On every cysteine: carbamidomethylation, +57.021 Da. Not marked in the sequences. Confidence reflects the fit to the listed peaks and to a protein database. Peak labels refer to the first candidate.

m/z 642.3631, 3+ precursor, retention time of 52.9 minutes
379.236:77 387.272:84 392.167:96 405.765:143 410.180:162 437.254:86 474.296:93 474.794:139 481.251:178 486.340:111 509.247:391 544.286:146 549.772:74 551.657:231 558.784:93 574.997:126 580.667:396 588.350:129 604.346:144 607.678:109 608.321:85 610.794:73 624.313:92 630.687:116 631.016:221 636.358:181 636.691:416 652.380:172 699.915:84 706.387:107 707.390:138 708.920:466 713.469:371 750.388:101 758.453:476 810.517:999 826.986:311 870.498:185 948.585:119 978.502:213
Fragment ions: y3 (387.272); y4 (486.340); y6 (713.469); y7 (810.517); y7^2 (405.765); y8^2 (474.296); y10^2 (588.350); y11^2 (652.380); y12^2 (708.920); y13^2 (758.453); y14^2 (826.986); y14^3 (551.657); y15^2 (870.498); y15^3 (580.667); y16^3 (604.346); b4 (410.180); b5 (509.247); b7 (750.388); b9 (978.502); y12-H2O^2 (699.915); b4-H2O (392.167); b10-NH3^2 (549.772); a5 (481.251); p-H2O^3 (636.358); p-NH3^3 (636.691); int. SHVL (437.254)
First choice: NASHVLQLDHPNLVVLR 0.99
Molecular formula: C85H141N27O24; Intensity explained: 79%; Backbone bonds with an ion: 12 of 16; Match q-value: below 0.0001; Precursor neutral mass: 1924.067 Da; Order taken from the database: L8-D9, N12-L13, V15-R17

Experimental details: Organism(s): Adineta vaga. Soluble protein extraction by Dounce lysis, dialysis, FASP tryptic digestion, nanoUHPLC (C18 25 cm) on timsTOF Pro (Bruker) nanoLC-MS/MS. Sample details: material: whole animal soluble protein extract. Proteins were cut into peptides with trypsin. The instrument was timsTOF Pro.